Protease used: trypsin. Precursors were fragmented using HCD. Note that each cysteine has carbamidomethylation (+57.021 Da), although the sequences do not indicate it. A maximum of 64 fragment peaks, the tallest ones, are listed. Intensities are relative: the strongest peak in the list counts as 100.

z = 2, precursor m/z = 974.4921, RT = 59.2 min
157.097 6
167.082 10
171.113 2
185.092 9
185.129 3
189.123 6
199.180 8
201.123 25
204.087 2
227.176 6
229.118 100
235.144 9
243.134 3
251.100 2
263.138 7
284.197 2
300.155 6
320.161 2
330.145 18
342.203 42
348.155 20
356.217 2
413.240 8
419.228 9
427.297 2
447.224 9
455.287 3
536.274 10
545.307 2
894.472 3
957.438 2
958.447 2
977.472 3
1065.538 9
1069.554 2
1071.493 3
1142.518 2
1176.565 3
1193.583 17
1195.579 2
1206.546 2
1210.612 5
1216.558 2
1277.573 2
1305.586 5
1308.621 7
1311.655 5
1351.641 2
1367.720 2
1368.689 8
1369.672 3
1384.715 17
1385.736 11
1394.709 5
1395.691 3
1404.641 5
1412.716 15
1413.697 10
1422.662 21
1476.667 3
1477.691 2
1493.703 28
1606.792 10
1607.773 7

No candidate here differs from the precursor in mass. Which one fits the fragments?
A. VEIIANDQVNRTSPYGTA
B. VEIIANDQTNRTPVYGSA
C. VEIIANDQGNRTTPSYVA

VEIIANDQGNRTTPSYVA, listed as C. The b and y ions that match come to 9 for A, 9 for B and 15 for C.

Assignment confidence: fairly confident
Could also be: VEILANDQGNRTTPSYVA [doubtful]
Explained peaks for the leading candidate: y(2) +VA (189.123); y(5) +PSY (536.274); y(8) +RTT (894.472); y(10) +GN (1065.538); y(11) +Q (1193.583); y(12) +D (1308.621); y(13) +N (1422.662); y(14) +A (1493.703); y(15) +I (1606.792); b(2) +VE (229.118); b(3) +I (342.203); b(4) +I (455.287); b(11) (1210.612); b(12) +T (1311.655); b(13) +T (1412.716); y(2)-18 (171.113); y(11)-17 (1176.565); y(13)-18 (1404.641); y(14)-17 (1476.667); b(13)-18 (1394.709); b(13)-17 (1395.691); a(2) (201.123); a(13) (1384.715); PS-28 internal (157.097); PS-18 internal (167.082); PS internal (185.092); IA internal (185.129); II-28 internal (199.180); II internal (227.176); YV-28 internal (235.144); EI internal (243.134); SY internal (251.100); YV internal (263.138); TTP internal (300.155); PSY-18 internal (330.145); PSY internal (348.155); EII internal (356.217); PSYV internal (447.224)